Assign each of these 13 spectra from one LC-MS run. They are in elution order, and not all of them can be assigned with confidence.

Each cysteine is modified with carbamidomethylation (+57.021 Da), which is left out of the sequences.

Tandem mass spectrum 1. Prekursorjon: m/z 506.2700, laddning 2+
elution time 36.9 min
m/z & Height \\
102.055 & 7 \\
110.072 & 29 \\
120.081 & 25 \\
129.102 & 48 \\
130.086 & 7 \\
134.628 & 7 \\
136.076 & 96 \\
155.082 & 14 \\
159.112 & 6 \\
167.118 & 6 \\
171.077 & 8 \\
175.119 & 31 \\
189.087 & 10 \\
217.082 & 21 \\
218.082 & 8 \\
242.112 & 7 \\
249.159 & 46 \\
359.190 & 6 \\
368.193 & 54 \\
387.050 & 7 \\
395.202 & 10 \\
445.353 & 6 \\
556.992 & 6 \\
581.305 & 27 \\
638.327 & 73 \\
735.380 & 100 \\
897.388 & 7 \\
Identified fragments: 175.119 y1 +R, 395.202 y3 +YG, 581.305 y5 +SV, 638.327 y6 +G, 735.380 y7 +P, 368.193 y7(2+), 359.190 y7-H2O(2+), 249.159 a2, 155.082 int PG, 242.112 int PGS, 136.076 immonium Y
Top candidate: LYPGSVYGR - medium

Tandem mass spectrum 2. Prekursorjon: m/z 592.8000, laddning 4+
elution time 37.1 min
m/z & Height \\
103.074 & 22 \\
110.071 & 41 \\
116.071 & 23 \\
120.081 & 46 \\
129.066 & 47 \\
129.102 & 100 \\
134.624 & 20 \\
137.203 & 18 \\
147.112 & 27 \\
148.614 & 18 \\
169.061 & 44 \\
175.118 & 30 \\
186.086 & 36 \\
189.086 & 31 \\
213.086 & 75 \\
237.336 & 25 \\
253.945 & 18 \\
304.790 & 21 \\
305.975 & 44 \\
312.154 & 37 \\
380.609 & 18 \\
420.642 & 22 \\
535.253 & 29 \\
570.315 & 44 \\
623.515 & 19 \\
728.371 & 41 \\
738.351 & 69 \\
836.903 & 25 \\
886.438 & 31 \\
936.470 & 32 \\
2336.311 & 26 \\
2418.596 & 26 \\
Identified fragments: none made
Top candidate: unidentified

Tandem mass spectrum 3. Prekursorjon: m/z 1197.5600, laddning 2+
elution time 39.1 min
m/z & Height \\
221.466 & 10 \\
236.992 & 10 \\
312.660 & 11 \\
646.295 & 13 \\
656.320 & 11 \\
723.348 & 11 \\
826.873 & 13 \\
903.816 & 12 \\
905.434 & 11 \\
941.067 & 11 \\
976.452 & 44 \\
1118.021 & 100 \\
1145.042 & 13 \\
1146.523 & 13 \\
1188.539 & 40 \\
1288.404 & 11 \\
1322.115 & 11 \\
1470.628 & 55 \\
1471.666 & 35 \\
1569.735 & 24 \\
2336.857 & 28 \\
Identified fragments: none made
Top candidate: unidentified

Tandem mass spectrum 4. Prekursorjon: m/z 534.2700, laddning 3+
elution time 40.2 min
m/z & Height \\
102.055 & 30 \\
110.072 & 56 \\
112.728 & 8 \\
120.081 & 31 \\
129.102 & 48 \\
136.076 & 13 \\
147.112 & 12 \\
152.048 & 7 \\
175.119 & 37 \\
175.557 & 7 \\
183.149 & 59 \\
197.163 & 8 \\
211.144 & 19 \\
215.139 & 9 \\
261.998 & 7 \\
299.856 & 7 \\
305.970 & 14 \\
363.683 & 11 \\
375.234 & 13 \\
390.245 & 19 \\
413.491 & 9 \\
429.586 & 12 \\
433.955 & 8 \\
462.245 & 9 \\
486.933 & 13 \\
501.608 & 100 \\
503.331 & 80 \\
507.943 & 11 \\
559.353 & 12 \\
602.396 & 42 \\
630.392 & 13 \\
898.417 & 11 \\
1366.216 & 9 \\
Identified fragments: none made
Top candidate: unknown

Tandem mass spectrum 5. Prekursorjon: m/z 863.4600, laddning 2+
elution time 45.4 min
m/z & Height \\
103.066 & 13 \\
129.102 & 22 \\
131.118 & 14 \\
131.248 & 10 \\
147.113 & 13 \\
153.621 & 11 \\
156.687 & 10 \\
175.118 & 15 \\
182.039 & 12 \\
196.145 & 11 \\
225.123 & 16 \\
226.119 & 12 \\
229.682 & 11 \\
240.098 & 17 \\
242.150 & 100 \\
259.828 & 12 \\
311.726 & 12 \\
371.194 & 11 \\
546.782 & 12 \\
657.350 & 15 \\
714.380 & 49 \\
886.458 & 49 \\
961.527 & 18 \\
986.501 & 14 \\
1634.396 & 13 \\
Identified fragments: none made
Top candidate: unknown

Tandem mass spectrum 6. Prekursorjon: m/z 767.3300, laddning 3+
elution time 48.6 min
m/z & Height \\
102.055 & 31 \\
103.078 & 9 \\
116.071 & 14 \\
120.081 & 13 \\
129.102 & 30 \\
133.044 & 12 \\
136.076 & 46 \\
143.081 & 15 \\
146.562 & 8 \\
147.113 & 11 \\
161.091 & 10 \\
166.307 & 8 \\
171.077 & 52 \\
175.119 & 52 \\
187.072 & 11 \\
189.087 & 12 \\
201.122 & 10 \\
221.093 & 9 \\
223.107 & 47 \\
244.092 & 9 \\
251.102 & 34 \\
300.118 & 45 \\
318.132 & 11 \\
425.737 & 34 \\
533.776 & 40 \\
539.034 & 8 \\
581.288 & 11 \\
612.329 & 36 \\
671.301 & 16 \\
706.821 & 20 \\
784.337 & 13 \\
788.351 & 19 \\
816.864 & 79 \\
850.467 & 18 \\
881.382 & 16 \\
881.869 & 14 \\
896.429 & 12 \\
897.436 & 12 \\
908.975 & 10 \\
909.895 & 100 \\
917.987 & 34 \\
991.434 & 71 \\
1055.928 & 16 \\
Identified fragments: none made
Top candidate: no reliable match

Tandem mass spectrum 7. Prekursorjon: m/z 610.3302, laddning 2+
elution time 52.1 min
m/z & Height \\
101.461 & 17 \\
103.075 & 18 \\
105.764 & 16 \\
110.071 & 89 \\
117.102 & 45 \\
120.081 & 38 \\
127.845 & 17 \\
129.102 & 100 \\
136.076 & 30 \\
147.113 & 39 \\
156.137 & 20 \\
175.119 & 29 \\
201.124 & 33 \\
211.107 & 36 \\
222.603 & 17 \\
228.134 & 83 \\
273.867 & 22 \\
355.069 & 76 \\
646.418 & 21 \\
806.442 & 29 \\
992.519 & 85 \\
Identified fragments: 147.113 y1 +K, 646.418 y6, 806.442 y7 +C, 992.519 y8 +W, 228.134 b2 +VQ, 129.102 y1-H2O, 211.107 b2-NH3
Top candidate: VQWCSLSVIK - fairly high

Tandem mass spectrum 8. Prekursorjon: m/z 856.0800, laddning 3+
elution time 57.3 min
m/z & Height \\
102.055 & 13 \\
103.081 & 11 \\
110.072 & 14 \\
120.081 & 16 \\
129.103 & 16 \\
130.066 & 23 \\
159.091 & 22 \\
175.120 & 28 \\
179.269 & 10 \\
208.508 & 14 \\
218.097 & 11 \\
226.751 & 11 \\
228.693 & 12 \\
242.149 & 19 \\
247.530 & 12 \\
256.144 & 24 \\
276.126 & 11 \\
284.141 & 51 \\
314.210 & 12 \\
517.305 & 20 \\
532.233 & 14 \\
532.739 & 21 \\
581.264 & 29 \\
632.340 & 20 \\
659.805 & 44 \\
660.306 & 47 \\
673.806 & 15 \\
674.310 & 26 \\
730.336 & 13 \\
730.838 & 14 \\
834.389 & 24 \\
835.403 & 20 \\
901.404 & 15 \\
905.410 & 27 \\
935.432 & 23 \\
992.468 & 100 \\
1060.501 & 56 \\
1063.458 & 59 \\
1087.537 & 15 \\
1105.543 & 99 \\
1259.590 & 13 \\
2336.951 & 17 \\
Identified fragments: none made
Top candidate: unassigned

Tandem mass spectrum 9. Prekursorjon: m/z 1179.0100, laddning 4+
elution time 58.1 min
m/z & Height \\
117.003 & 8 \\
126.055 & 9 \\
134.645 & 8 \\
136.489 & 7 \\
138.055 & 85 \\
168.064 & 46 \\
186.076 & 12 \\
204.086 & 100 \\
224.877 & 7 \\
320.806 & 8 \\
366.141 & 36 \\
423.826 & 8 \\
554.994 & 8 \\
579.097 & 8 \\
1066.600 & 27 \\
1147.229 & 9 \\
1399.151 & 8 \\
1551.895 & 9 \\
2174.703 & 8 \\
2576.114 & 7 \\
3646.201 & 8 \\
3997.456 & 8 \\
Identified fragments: none made
Top candidate: none found

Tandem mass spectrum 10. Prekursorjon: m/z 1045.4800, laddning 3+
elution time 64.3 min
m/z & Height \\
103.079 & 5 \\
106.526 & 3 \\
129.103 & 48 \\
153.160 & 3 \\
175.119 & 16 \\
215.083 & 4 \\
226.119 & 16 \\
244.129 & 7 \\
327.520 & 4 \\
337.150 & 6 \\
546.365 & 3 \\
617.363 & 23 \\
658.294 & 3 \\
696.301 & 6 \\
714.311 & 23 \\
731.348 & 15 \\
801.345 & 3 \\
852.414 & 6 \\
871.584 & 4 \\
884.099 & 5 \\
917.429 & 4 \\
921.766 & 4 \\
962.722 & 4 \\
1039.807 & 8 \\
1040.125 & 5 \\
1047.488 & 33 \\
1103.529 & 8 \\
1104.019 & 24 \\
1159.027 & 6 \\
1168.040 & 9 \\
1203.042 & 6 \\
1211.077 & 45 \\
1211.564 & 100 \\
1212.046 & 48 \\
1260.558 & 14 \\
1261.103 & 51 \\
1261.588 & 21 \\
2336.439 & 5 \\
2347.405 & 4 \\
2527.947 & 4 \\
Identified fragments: 175.119 y1 +R, 617.363 y5, 1047.488 y9, 731.348 y12(2+) +EER, 852.414 y14(2+) +LE, 1103.529 y18(2+), 1211.077 y20(2+) +SQ, 714.311 b6, 801.345 b7 +S, 244.129 y4-NH3(2+), 1159.027 y19-NH3(2+), 696.301 b6-H2O, 215.083 a2, 1039.807 p-NH3(3+)
Top candidate: (pyro)-QMEDKVSQLEMELEEERNNSDLLSER - fairly high

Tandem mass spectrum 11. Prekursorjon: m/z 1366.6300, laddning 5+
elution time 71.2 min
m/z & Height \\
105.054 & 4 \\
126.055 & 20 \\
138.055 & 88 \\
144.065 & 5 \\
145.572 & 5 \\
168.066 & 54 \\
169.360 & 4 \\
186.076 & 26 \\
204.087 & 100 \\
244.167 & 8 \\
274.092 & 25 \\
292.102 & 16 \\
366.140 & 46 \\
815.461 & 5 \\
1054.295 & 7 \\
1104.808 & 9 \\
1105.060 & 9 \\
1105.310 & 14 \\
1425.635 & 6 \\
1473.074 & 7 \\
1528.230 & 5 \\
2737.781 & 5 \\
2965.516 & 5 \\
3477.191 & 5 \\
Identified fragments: none made
Top candidate: none found

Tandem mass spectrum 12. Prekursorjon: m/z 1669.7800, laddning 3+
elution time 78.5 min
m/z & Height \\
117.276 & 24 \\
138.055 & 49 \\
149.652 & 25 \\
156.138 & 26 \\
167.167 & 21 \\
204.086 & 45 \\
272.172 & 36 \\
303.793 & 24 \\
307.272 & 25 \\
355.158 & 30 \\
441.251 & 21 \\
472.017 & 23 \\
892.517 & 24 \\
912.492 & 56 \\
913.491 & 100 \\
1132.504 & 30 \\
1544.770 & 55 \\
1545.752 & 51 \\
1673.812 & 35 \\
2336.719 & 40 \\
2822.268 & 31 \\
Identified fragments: none made
Top candidate: not identified

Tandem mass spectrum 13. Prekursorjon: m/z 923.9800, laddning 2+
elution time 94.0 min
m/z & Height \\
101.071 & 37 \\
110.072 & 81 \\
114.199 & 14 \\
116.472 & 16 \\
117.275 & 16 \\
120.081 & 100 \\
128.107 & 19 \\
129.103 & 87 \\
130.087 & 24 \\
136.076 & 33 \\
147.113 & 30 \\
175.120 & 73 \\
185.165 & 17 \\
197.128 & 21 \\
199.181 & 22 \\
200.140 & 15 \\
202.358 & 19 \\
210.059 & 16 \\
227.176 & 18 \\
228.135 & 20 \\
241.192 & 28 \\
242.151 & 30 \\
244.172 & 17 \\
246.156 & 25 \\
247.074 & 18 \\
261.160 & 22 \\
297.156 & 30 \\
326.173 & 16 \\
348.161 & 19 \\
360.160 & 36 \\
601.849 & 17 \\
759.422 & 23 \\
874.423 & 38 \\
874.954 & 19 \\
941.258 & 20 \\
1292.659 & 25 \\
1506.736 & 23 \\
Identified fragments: none made
Top candidate: unassigned

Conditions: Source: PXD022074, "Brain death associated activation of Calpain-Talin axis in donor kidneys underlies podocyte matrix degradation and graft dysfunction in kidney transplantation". This one is from Homo sapiens. Proteins were cut into peptides with trypsin. Which instrument? Q Exactive HF.